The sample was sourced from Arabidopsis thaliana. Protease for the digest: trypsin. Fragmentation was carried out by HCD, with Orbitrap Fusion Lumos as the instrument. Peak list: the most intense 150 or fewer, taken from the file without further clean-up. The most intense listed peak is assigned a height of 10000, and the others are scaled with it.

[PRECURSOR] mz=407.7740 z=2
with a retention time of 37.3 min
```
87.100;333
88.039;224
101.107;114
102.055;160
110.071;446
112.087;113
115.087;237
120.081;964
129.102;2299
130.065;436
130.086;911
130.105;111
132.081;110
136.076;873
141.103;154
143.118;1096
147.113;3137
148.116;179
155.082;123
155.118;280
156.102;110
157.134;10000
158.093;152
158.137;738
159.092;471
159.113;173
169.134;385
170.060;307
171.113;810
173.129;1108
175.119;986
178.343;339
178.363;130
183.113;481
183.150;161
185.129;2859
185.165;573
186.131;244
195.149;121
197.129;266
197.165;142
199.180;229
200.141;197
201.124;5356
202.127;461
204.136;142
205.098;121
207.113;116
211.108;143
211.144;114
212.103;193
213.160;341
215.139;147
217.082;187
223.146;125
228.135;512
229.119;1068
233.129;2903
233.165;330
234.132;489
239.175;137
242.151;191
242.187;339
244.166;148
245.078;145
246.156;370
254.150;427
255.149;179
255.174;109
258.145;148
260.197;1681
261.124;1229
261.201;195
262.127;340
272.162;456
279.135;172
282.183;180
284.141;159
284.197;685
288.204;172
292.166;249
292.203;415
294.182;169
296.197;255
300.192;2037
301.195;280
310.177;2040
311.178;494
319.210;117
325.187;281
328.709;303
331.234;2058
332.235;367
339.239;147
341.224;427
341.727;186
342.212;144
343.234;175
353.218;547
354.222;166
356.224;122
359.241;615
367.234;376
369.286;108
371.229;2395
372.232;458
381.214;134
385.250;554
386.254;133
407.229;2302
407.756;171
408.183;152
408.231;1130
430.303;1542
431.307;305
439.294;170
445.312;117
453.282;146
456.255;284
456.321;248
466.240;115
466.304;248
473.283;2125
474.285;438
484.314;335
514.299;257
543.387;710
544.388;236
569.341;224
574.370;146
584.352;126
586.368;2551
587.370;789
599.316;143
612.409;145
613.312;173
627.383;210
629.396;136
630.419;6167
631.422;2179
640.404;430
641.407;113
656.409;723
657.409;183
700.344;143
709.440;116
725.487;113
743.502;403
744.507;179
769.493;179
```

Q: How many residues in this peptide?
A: Number of residues: 8.

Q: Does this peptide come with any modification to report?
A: No, there is none to report.

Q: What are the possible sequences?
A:
1) ALSLVALK - 99%

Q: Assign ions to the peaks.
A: a2 (157.134) | y6 (630.419) | int LS (201.124) | y1 (147.113) | b2 (185.129) | int SLVA (371.229) | y1-18 (129.102) | y6 isotope (631.422) | y3 (331.234) | int SLV (300.192) | y2 (260.197) | y4 (430.303) | int LS-28 (173.129) | int VA-28 (143.118) | y1-17 (130.086) | int VA (171.113) | a2 isotope (158.137) | y5 (543.387) | int LVA (284.197) | int LV-28 (185.165) | int LS-18 (183.113) | int LS isotope (202.127) | int SLVA isotope (372.232) | b3 (272.162) | b3-18 (254.150) | y7 (743.502) | b4-18 (367.234) | y3 isotope (332.235) | int LV (213.160) | y2-18 (242.187) | b5 (484.314) | y4 isotope (431.307) | int SLV isotope (301.195) | b5-18 (466.304) | a5 (456.321) | b2 isotope (186.131) | y5 isotope (544.388) | y2 isotope (261.201) | int SLV-18 (282.183) | y7 isotope (744.507) | y1 isotope (148.116) | a3 (244.166) | y6-18 (612.409) | Imm-K (101.107) | y7-18 (725.487) | y1-18 isotope (130.105)

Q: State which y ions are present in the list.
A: y1, y2, y3, y4, y5, y6 and y7.

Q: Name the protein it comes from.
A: UDP-glycosyltransferase 72B1 (UGT72B1, Q9M156), residues 459 to 466 (shared; other genes: 2).

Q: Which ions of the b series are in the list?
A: b2, b3 and b5.

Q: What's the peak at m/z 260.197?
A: Identity of m/z 260.197: y2 - the last 2 residues (LK), charge 1+.